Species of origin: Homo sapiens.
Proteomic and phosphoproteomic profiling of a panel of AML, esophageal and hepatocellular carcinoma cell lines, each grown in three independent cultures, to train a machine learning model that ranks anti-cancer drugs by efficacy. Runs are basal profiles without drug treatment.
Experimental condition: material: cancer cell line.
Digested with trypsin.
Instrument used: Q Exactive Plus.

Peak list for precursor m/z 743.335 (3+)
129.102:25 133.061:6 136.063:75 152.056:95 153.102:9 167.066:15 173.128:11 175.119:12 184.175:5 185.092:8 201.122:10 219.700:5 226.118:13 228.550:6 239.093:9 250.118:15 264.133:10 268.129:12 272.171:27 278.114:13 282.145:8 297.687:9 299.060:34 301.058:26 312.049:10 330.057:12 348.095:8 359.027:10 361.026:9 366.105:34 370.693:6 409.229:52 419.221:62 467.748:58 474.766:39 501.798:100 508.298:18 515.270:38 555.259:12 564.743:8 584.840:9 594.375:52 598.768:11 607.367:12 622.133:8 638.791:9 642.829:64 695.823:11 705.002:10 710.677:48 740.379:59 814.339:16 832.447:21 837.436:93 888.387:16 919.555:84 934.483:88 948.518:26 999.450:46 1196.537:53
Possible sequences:
- [+42.0106]-MERPEEGKQS[+79.9663]PPPQPWGR | good
Modified residues: acetylation on the N-terminus and phosphorylation on S10
Molecular formula: C93H143N28O32PS
Backbone bonds with an ion: 7 of 17
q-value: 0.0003
From protein: E3 ubiquitin-protein ligase CHFR (CHFR, Q96EP1)
Taxon: Homo sapiens
Fragment ions: 837.44 y_7; 934.48 y_8; 419.22 y_7^2+; 740.38 y_6; 467.75 y_8^2+; 1196.54 b_10-98; 710.68 p-98^3+; 999.45 b_8; 515.27 y_4; 814.34 b_6; 555.26 b_9-18^2+; 175.12 y_1; 598.77 b_10-98^2+; 695.82 b_12-98^2+; 370.69 y_6^2+